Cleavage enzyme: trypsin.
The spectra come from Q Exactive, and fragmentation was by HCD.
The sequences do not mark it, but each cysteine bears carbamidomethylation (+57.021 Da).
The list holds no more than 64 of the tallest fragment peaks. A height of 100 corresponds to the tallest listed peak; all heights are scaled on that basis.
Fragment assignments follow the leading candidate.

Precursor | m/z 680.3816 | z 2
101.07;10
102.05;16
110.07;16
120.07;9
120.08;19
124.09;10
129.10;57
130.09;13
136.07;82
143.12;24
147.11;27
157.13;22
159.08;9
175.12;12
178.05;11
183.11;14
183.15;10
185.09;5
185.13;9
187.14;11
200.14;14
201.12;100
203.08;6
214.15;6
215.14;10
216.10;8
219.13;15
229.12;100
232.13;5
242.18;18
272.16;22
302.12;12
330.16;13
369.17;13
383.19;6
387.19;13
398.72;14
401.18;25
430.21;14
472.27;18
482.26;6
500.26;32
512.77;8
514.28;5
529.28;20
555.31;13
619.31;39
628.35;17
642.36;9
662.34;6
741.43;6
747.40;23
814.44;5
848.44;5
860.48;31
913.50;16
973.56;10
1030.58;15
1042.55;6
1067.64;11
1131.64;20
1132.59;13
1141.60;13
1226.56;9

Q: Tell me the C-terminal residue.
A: That is threonine (T).

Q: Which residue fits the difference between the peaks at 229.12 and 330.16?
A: The step is 101.04; threonine (T) has residue mass 101.05 and matches it.

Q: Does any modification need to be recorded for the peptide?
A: Yes, modified as follows: oxidation on M10.

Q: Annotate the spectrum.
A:
ion	m/z
y1 +T	120.07
y2 +V	219.13
y6	619.31
y7 +K	747.40
y8 +I	860.48
y9 +I	973.56
y10 +G	1030.58
y11 +T	1131.64
b2 +VE	229.12
b3 +T	330.16
b4 +G	387.19
b5 +I	500.26
b10	1042.55
b11 +V	1141.60
y1-H2O	102.05
y6-CH4SO	555.31
y11-CH4SO	1067.64
b4-H2O	369.17
b5-H2O	482.26
b10-H2O 2+	512.77
a2	201.12
TG internal	159.08
IK internal	242.18
TGI internal	272.16
PGM[Oxidation] internal	302.12
PGM[Oxidation]V internal	401.18
KPGM[Oxidation] internal	430.21

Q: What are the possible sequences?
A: VETGIIKPGM[Oxidation]VVT (98%)

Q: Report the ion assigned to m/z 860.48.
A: m/z 860.48 is labelled y8, which refers to the last 8 residues (IKPGMVVT), charge 1+.